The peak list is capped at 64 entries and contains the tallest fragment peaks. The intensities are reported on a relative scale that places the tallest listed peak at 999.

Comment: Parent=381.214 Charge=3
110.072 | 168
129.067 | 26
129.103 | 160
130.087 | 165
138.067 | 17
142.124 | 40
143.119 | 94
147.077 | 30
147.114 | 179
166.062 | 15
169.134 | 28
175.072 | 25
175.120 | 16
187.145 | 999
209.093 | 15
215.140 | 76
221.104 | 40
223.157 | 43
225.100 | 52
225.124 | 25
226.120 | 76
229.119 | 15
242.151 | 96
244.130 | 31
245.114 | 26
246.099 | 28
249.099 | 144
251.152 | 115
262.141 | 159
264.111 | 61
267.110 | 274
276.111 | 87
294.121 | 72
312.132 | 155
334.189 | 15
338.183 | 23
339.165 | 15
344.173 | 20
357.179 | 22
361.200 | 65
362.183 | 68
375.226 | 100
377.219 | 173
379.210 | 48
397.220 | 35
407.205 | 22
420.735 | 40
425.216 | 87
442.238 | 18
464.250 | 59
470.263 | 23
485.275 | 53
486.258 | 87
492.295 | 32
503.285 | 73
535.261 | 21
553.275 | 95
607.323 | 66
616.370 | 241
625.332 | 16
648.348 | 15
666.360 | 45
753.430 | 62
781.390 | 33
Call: TLSSHLQIDK
Posterior probability: 99%
Also possible: none
PTMs: none | Cleavages seen: 8 of 9 | Protein's organism: Homo sapiens
Marked peaks: {"a2": 187.145, "y5": 616.370, "y1": 147.114, "y6++": 377.219, "Imm-H": 110.072, "y1-NH3": 130.087, "y1-H2O": 129.103, "y2": 262.141, "internal SSH": 312.132, "internal HL": 251.152, "y3": 375.226, "internal LQ": 242.151, "internal LSSH": 425.216, "y4-NH3": 486.258, "b2": 215.140, "y4": 503.285, "internal SSH-H2O": 294.121, "y6": 753.430, "y8++": 464.250, "y4-H2O": 485.275, "internal SH": 225.100, "internal HLQ": 379.210, "internal HL-CO": 223.157, "y7++": 420.735, "internal HLQI": 492.295, "y2-H2O": 244.130, "internal SS-CO": 147.077, "y2-NH3": 245.114, "internal SS": 175.072, "internal LQID": 470.263, "internal SHL": 338.183, "internal QID": 357.179, "internal ID": 229.119}

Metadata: The analysed material came from Homo sapiens. Fragmentation type: HCD.